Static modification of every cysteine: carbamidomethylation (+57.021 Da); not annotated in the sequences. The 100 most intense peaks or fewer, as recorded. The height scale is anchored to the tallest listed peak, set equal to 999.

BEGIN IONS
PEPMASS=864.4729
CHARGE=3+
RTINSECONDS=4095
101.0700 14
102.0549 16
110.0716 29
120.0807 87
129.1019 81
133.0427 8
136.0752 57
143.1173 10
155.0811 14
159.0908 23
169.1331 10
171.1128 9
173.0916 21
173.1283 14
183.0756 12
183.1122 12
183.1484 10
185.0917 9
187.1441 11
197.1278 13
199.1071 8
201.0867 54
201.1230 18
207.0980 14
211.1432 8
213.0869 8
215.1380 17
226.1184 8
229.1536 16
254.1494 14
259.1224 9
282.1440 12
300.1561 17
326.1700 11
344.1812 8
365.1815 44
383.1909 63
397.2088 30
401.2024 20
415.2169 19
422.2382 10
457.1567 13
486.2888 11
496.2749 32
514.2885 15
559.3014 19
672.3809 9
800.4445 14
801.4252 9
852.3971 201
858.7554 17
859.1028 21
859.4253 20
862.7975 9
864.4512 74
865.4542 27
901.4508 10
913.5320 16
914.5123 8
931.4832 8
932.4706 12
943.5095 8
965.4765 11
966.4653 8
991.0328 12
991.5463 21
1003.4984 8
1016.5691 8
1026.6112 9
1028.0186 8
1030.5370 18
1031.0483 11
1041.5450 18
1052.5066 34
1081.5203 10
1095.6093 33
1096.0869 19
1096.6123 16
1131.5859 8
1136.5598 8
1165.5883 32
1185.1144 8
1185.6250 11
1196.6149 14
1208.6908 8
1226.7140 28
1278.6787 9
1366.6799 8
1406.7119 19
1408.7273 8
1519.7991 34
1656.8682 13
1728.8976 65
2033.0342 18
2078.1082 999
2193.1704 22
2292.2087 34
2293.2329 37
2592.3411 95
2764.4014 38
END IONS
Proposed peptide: EAVTLPPNLHLQILSIPGWRYSS [0.99]
Monoisotopic mass: 2590.3908 Da
Error: +2.4 ppm
Explained intensity: 62%
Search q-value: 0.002
Species: Homo sapiens
Order taken from the database: E1-A2, P7-L9, P17-S23
Peak identities: 852.40 is y7+; 965.48 is y8+; 1052.51 is y9+; 1165.59 is y10+; 1278.68 is y11+; 1406.71 is y12+; 1519.80 is y13+; 1656.87 is y14+; 991.03 is y17++; 2078.11 is y18+; 1096.09 is y19++; 2292.21 is y20+; 201.09 is b2+; 300.16 is b3+; 401.20 is b4+; 514.29 is b5+; 1030.54 is y18-H2O++; 183.08 is b2-H2O+; 282.14 is b3-H2O+; 383.19 is b4-H2O+; 496.27 is b5-H2O+; 102.05 is a1+; 173.09 is a2+; 486.29 is a5+; 143.12 is AV-CO internal; 155.08 is PG internal; 171.11 is AV internal; 173.13 is VT-CO internal; 183.11 is VT-H2O internal; 183.15 is LP-CO internal; 187.14 is TL-CO internal; 197.13 is TL-H2O internal; 201.12 is VT internal; 211.14 is LP internal; 215.14 is TL internal; 422.24 is LPPN internal; 672.38 is PPNLHL internal; 101.07 is immonium Q; 110.07 is immonium H; 136.08 is immonium Y; 159.09 is immonium W

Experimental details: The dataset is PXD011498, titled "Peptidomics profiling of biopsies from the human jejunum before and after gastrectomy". Sample species: Homo sapiens. The sample: material: jejunum biopsy tissue; extract: peptides, guanidine HCl homogenate, acetonitrile precipitation, HLB solid phase extraction, reduced and alkylated. No protease digestion was performed before the peptides were measured. The peptides were measured on Q Exactive.